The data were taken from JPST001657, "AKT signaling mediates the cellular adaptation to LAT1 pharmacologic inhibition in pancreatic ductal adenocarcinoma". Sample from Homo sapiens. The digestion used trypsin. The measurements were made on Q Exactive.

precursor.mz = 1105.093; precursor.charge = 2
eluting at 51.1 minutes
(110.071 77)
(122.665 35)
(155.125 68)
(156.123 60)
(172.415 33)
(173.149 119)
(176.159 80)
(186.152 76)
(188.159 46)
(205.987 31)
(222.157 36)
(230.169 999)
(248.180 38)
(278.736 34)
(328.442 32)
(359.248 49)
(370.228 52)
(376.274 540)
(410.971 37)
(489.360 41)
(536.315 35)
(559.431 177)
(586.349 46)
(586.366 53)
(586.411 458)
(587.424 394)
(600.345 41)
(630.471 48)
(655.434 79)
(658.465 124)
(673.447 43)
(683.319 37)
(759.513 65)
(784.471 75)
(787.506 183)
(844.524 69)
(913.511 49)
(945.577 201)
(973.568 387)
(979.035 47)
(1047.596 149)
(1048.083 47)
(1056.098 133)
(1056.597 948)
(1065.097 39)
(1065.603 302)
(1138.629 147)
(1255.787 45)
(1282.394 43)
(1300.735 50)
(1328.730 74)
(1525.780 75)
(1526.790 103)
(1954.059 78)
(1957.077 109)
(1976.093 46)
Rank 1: (tmt)-K(tmt)AEGEPQEES(ph)PLK(tmt)
Confidence in the match: very strong, 99%
Runners-up: none
Modified residues: a TMT 6/10/11-plex tag on the N-terminus, a TMT 6/10/11-plex tag on K1, phosphorylation on S10 and a TMT 6/10/11-plex tag on K13; Matched intensity: 59%; Bonds covered: 8 of 12; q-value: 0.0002; Source protein: Bcl-2-associated transcription factor 1 (BCLAF1, Q9NYF8); Measured neutral mass: 2208.171 Da; Order not shown by the fragments: P6-S10
Marked peaks:
| m/z | ion |
|---|---|
| 376.274 | y1+ |
| 489.360 | y2+ |
| 586.411 | y3+ |
| 683.319 | y9++ |
| 587.424 | b1+ |
| 658.465 | b2+ |
| 787.506 | b3+ |
| 844.524 | b4+ |
| 973.568 | b5+ |
| 359.248 | y1-NH3+ |
| 655.434 | y4-H3PO4+ |
| 784.471 | y5-H3PO4+ |
| 913.511 | y6-H3PO4+ |
| 1138.629 | y8-H3PO4+ |
| 1525.780 | b10-H3PO4+ |
| 559.431 | a1+ |
| 630.471 | a2+ |
| 759.513 | a3+ |
| 945.577 | a5+ |
| 1056.098 | prec-H3PO4++ |
| 230.169 | intact tag |
| 1526.790 | b10-H3PO4+ isotope |